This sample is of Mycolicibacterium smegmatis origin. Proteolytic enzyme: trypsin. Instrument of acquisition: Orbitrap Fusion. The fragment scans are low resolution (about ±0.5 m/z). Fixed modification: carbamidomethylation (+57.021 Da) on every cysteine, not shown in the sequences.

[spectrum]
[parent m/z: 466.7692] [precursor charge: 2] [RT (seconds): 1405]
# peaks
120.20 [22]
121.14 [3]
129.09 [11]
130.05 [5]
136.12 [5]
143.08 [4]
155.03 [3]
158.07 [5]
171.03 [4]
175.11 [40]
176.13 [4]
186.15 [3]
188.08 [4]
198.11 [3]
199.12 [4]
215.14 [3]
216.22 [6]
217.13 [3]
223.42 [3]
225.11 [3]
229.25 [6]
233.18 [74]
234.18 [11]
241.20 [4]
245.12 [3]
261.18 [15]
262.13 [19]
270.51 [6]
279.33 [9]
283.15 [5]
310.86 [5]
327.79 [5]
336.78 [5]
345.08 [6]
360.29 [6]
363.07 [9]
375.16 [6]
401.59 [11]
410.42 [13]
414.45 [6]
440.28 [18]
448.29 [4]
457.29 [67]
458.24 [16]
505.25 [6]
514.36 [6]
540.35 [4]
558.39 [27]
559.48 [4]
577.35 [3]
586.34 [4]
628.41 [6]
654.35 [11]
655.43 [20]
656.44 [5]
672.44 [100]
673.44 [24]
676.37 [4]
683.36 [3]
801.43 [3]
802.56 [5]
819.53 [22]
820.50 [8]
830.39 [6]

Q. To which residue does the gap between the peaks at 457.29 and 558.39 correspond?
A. Gap of 101.10 observed, consistent with residue mass 101.05 for threonine (T).

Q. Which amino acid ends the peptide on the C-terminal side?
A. Arginine, symbol R.

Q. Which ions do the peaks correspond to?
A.
120.20  F immonium
175.11  y1+
233.18  a2+
261.18  b2+
360.29  y3+
375.16  b3+
410.42  y7++
440.28  y4-NH3+
448.29  a4+
457.29  y4+
540.35  y5-H2O+
558.39  y5+
559.48  y5+ isotope
654.35  y6-H2O+
655.43  y6-NH3+
656.44  y6-NH3+ isotope
672.44  y6+
673.44  y6+ isotope
801.43  y7-H2O+
819.53  y7+
820.50  y7+ isotope

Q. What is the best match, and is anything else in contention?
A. LFNTPGKR - 99%

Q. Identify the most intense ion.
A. At m/z 672.44: y6+, corresponding to the last 6 residues (NTPGKR), charge 1+.

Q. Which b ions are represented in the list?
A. b2 and b3.

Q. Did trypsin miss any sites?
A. Uncut after K7; total 1.

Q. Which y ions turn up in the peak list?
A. y1, y3, y4, y5, y6 and y7.